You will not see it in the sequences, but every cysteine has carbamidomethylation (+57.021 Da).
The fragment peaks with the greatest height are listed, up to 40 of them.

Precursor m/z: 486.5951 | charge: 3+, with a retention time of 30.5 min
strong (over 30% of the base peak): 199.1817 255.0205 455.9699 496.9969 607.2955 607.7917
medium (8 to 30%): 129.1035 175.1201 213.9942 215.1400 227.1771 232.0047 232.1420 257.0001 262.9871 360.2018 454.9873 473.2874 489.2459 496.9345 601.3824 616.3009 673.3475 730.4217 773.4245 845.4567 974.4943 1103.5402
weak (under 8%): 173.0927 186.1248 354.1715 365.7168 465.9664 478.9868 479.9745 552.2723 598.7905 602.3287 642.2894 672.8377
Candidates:
1) LLQEEN[Deamidated]EKLQGR, 99%
Error: +7.7 ppm
Matched intensity: 49%
Bond coverage: 11 of 11
Protein: Cingulin-like protein 1 (CGNL1, Q0VF96)
Position in protein: 826-837
Precursor neutral mass: 1456.763 Da
Order taken from the database: none
Matched peaks: 607.7917: y10-NH3(2+); 199.1817: a2; 607.2955: y10-H2O(2+); 473.2874: y4; 616.3009: y10(2+); 601.3824: y5; 360.2018: y3; 227.1771: b2; 175.1201: y1; 845.4567: y7; 974.4943: y8; 1103.5402: y9; 232.1420: y2; 730.4217: y6; 365.7168: y6(2+); 672.8377: y11(2+); 552.2723: y9(2+)

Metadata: The sample derives from Homo sapiens. The proteins underwent trypsin digestion. The fragmentation method was HCD.